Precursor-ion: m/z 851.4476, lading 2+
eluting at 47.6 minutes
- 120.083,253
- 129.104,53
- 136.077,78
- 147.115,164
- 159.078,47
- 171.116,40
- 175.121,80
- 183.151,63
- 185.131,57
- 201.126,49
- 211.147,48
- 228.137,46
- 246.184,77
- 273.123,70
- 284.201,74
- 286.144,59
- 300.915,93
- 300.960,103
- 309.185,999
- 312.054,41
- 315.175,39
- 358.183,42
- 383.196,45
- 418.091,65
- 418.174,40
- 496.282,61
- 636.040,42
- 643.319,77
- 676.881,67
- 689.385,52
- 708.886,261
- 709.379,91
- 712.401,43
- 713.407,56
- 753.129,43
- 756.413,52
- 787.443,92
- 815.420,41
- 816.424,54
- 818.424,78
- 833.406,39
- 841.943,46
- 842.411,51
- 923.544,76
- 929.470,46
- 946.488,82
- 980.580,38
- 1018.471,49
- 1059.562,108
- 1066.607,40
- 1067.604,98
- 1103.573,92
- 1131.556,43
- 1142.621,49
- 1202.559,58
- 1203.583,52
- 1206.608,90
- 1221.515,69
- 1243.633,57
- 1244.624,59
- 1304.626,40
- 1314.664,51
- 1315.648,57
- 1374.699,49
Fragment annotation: 129.10 y1-H2O+, 147.12 y1+, 171.12 b2+, 246.18 y2+, 286.14 b3+, 358.18 PIM(ox) internal, 383.20 b4+, 496.28 b5+, 643.32 b6+, 676.88 y12-CH4SO++, 689.39 y6+, 708.89 y12++, 756.41 b7+, 818.42 y7+, 929.47 y8-NH3+, 946.49 y8+, 1059.56 y9+, 1142.62 y10-CH4SO+, 1206.61 y10+
Proposed peptide: LGDPIM(ox)IQETDQVVK
Conf.: 0.90
Could also be: n/a
Theoretical neutral mass: 1700.8655 Da | Precursor error: +8.9 ppm | Explained intensity: 28% | Backbone bonds with an ion: 10 of 14 | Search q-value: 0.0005 | Protein: Permease (CKN69_05715, A0A7Z8CZN9) | Location: 87-101 | Neutral mass: 1700.881 Da | Residues the ladder does not order: L1-G2, T10-V13

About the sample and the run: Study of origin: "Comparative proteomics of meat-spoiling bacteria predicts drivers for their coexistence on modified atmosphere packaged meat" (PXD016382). The sample: material: bacterial cells; medium: meat simulation medium; time: exponential growth phase. The digestion used trypsin. Spectra were acquired by HCD fragmentation; the instrument was Q Exactive HF-X.